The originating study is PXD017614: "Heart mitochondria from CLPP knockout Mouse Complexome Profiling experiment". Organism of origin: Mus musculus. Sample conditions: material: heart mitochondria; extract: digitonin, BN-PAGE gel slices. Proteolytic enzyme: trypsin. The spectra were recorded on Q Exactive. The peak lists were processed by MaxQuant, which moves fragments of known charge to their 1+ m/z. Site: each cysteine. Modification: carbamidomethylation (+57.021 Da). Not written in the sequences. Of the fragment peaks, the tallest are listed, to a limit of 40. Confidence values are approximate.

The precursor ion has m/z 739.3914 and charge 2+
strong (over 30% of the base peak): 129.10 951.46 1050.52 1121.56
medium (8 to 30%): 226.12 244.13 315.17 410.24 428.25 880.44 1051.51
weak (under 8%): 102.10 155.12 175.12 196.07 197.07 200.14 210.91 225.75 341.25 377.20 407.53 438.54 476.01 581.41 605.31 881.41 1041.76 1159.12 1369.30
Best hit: IDKAVAFQNSQTR
ID confidence: 99%
Also possible: -
PTMs: none
Elemental formula: C63H104N20O21
Calculated mass: 1476.7685 Da
Matched intensity: 56%
Cleavages seen: 6 of 12
Observed mass: 1476.768 Da
Peak assignments:
175.12,y1
605.31,y5
880.44,y7
951.46,y8
1050.52,y9
1121.56,y10
428.25,b4
410.24,b4-H2O
200.14,int. KA
244.13,int. DK
315.17,int. DKA